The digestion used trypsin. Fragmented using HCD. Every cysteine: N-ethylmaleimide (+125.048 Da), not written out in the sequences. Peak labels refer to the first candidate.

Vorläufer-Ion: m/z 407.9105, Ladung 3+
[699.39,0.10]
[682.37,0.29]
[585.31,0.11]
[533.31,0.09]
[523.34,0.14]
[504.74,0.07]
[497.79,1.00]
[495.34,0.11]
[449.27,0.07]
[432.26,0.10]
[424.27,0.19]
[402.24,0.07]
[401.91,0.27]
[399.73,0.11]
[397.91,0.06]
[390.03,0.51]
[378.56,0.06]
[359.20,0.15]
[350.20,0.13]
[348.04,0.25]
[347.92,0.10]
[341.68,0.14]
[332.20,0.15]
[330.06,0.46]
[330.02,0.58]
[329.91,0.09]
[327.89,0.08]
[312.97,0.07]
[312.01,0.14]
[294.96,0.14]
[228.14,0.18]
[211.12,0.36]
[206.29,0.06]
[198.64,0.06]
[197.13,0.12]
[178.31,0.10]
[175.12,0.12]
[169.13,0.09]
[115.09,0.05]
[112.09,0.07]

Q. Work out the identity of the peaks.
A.
* 175.12 = y(1) +R
* 359.20 = y(3) +PS
* 699.39 = y(6) +PSR
* 350.20 = y(6)++
* 399.73 = y(7)++ +V
* 449.27 = y(8)++ +V
* 497.79 = y(9)++ +P
* 332.20 = y(9)+++
* 228.14 = b(2) +AR
* 424.27 = b(4) +PV
* 523.34 = b(5) +V
* 432.26 = b(8)++ +PSR
* 585.31 = y(5)-NH3
* 682.37 = y(6)-NH3
* 341.68 = y(6)-NH3++
* 211.12 = b(2)-NH3
* 495.34 = a(5)
* 401.91 = precursor-H2O+++
* 402.24 = precursor-NH3+++
* 169.13 = PV-CO internal
* 197.13 = PV internal
* 112.09 = imm. R-NH3

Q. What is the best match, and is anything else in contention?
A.
  ARPVVPSRPSR, near certain, 99%